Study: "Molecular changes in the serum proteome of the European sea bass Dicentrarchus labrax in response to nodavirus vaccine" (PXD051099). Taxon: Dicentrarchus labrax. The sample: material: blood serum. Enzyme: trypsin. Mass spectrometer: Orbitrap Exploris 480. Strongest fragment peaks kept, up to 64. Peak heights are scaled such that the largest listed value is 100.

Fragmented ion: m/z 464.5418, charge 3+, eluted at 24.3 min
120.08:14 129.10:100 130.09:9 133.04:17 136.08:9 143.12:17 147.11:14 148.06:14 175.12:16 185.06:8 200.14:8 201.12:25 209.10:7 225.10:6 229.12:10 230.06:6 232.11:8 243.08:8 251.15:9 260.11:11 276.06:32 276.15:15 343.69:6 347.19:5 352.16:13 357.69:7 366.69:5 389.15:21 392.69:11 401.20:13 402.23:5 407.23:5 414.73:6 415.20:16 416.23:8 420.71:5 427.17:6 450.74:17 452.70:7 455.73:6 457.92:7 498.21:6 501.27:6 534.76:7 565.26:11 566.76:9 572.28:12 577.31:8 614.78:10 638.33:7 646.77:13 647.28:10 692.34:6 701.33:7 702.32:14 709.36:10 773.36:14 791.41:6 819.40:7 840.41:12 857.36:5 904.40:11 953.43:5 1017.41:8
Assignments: [(148.06, "y1+"), (276.15, "y2+"), (347.19, "y3+"), (565.26, "y5+"), (702.32, "y6+"), (773.36, "y7+"), (904.40, "y8+"), (452.70, "y8++"), (566.76, "y10++"), (646.77, "y11++"), (260.11, "b2+"), (401.20, "y4-NH3+"), (501.27, "y5-CH4SO+"), (709.36, "y7-CH4SO+"), (840.41, "y8-CH4SO+"), (534.76, "y10-CH4SO++"), (614.78, "y11-CH4SO++"), (232.11, "a2+"), (133.04, "imm(C(cam))")]
Leading candidate: VC(cam)DLMAHM(ox)AAKE
Match probability: 80%
Close rivals: VC(cam)DLMAHMASKE 15%
Neutral mass: 1390.604 Da